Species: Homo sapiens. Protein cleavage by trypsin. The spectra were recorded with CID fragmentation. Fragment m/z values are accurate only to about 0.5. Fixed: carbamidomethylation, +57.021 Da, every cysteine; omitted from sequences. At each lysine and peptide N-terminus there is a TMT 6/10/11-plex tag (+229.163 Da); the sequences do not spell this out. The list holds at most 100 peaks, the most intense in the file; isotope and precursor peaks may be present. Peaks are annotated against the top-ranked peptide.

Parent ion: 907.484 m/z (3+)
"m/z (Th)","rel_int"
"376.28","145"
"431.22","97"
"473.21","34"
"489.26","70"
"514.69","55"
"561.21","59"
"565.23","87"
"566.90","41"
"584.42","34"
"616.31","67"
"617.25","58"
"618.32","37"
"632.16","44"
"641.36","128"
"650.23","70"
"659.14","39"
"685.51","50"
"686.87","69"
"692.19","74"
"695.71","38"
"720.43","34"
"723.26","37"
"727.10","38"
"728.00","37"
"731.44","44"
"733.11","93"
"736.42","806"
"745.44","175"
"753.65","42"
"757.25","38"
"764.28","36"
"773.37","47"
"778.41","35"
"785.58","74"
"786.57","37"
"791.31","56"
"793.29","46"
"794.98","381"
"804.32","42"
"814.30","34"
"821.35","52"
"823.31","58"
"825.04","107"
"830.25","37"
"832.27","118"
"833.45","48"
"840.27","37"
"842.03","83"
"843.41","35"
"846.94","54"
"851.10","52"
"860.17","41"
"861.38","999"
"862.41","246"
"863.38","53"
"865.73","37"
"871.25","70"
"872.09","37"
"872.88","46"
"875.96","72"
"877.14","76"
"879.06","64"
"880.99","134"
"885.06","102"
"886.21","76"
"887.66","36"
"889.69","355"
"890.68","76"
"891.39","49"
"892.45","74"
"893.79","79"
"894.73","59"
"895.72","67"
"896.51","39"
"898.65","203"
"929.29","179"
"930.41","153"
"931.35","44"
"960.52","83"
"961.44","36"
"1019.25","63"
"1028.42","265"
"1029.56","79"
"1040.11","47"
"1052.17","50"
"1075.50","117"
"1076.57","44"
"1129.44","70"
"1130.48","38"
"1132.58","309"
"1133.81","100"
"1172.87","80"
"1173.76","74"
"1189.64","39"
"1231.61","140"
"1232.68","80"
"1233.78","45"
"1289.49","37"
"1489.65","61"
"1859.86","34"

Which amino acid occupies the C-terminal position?
K = lysine.

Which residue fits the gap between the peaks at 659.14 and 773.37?
Gap of 114.23 observed, consistent with residue mass 114.04 for asparagine (N).

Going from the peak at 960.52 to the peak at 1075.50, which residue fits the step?
Spacing 114.98 -> aspartate (D), residue mass 115.03.

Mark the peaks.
[(376.28, "y(1)"), (489.26, "y(2)"), (861.38, "y(5)"), (431.22, "y(5)++"), (960.52, "y(6)"), (1075.50, "y(7)"), (1132.58, "y(8)"), (1231.61, "y(9)"), (616.31, "y(9)++"), (846.94, "y(13)++"), (473.21, "b(2)"), (659.14, "b(4)"), (773.37, "b(5)"), (830.25, "b(6)"), (929.29, "b(7)"), (1028.42, "b(8)"), (1129.44, "b(9)"), (565.23, "b(9)++"), (1289.49, "b(10)"), (695.71, "b(11)++"), (1489.65, "b(12)"), (745.44, "b(12)++"), (794.98, "b(13)++"), (823.31, "b(14)++"), (880.99, "b(15)++"), (1859.86, "b(16)"), (1172.87, "b(20)++"), (843.41, "y(5)-H2O"), (641.36, "b(4)-H2O"), (736.42, "b(12)-H2O++"), (862.41, "y(5) isotope"), (961.44, "y(6) isotope"), (1029.56, "b(8) isotope"), (1076.57, "y(7) isotope"), (1130.48, "b(9) isotope"), (1232.68, "y(9) isotope")]

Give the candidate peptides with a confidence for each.
DQGENGVVTCTVVGDVPFQLK - firm, 99%

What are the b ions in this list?
b2, b4, b5, b6, b7, b8, b9, b10, b11, b12, b13, b14, b15, b16 and b20.

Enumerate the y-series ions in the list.
y1, y2, y5, y6, y7, y8, y9 and y13.

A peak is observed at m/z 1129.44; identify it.
The signal at m/z 1129.44 corresponds to b(9), namely the first 9 residues (DQGENGVVT), charge 1+.

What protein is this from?
Protocadherin-7 (PCDH7, O60245), residues 451 to 471.